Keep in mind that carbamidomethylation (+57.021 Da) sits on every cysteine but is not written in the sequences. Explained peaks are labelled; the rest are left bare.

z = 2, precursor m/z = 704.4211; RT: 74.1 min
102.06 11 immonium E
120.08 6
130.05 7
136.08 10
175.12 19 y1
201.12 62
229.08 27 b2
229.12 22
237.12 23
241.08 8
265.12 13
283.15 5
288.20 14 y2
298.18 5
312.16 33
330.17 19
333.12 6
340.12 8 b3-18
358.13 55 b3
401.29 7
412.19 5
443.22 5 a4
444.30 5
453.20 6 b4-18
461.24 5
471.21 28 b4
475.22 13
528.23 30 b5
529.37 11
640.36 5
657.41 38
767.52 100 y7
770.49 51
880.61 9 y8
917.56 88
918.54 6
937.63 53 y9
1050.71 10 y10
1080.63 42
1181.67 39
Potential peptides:
1) (+27.99)-AEELGLPILGVLR, 0.80

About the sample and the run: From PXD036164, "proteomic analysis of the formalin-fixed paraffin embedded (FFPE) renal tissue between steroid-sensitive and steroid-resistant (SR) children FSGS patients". This sample is of Homo sapiens origin. Sample conditions: material: kidney biopsy, formalin-fixed paraffin-embedded; clinical group: focal segmental glomerulosclerosis (children). Proteins were subjected to digestion with trypsin. Acquired on Q Exactive HF with HCD.